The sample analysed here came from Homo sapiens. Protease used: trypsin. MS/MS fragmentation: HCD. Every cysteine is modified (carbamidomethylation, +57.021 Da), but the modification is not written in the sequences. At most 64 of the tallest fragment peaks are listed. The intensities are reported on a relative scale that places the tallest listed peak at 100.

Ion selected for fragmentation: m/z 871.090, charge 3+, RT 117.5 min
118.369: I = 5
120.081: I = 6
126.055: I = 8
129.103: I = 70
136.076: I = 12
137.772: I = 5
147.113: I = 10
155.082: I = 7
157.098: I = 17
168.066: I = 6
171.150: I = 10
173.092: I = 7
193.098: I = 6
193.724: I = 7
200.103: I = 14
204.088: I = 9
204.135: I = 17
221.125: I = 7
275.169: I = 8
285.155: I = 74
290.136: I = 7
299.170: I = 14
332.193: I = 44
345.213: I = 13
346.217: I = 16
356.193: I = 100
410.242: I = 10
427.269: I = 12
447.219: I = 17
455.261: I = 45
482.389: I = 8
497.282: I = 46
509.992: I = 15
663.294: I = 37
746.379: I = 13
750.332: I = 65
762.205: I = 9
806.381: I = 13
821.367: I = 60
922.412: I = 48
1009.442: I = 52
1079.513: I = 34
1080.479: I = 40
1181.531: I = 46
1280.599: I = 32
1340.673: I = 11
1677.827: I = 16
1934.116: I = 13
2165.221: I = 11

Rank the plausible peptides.
#1 GVQAVMGYKPGSGVVTASTASSEN(+0.98)GAGK [high]

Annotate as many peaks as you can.
a2 = 129.10; immonium Y = 136.08; y1 = 147.11; PG internal = 155.08; b2 = 157.10; TA internal = 173.09; QA internal = 200.10; y2 = 204.14; y3 = 275.17; b3 = 285.16; VQA internal = 299.17; y4 = 332.19; b4 = 356.19; a5 = 427.27; y5 = 447.22; b5 = 455.26; y7 = 663.29; y8 = 750.33; b8 = 806.38; y9 = 821.37; y10 = 922.41; y11 = 1009.44; y12 = 1080.48; y13 = 1181.53; y14 = 1280.60